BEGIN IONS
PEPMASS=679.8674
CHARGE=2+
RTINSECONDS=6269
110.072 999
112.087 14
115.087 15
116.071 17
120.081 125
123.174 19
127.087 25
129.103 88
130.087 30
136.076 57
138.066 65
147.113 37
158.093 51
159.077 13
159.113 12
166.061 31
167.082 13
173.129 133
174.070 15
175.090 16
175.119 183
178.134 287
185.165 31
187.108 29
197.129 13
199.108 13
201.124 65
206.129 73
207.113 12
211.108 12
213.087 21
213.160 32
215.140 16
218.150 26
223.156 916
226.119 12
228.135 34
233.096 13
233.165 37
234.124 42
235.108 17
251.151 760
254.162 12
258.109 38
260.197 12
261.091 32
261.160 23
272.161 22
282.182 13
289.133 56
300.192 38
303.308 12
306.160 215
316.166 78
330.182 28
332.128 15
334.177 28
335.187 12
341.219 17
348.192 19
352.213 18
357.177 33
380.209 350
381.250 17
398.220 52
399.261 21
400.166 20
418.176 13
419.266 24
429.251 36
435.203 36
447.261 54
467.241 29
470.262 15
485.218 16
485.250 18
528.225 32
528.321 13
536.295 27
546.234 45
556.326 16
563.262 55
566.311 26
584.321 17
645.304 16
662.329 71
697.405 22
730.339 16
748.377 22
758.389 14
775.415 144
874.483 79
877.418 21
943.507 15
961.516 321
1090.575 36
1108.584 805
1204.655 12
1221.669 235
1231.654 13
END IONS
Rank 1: HLFSVLVQEMR (confidence 0.99)
Formula: C61H99N17O16S; Calculated mass: 1357.7176 Da; Intensity explained: 81%; Cleavages seen: 10 of 10; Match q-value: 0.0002; From protein: Chitinase-like protein 4 (Chil4, Q91Z98); Residues the ladder does not order: none
Assignments:
m/z 110.07: H immonium
m/z 112.09: R-NH3 immonium
m/z 120.08: F immonium
m/z 158.09: y1-NH3
m/z 159.11: internal SV-CO
m/z 175.12: y1
m/z 185.17: internal VL-CO
m/z 187.11: internal SV
m/z 207.11: internal FS-CO
m/z 213.16: internal VL
m/z 223.16: a2
m/z 228.14: internal VQ
m/z 233.10: internal EM-CO
m/z 233.17: internal LF-CO
m/z 235.11: internal FS
m/z 251.15: b2
m/z 258.11: internal QE
m/z 261.09: internal EM
m/z 261.16: internal LF
m/z 282.18: internal SVL-H2O
m/z 289.13: y2-NH3
m/z 300.19: internal SVL
m/z 306.16: y2
m/z 316.17: internal FSV-H2O
m/z 330.18: internal LFS-H2O
m/z 334.18: internal FSV
m/z 341.22: internal LVQ
m/z 348.19: internal LFS
m/z 357.18: internal VQE
m/z 380.21: b3-H2O
m/z 398.22: b3
m/z 399.26: internal SVLV
m/z 418.18: y3-NH3
m/z 435.20: y3
m/z 447.26: internal LFSV
m/z 467.24: b4-H2O
m/z 470.26: internal LVQE
m/z 485.25: b4
m/z 546.23: y4-NH3
m/z 556.33: a5
m/z 563.26: y4
m/z 566.31: b5-H2O
m/z 584.32: b5
m/z 645.30: y5-NH3
m/z 662.33: y5
m/z 697.41: b6
m/z 758.39: y6-NH3
m/z 775.42: y6
m/z 874.48: y7
m/z 943.51: y8-H2O
m/z 961.52: y8
m/z 1090.58: y9-H2O
m/z 1108.58: y9
m/z 1221.67: y10

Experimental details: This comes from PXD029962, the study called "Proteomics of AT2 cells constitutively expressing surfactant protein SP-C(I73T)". The specimen is from Mus musculus. AT2 cells isolated, proteins extracted by MPLEx, reduced, alkylated, trypsin digested, C18 desalted; nanoLC (70 cm C18) on Q Exactive HF-X, data-dependent HCD, label-free. Sample details: strain: C57BL/6J; material: isolated lung alveolar type 2 cells; genotype: wild type (WT/CreERT). The digestion used trypsin. Fragmentation type: HCD.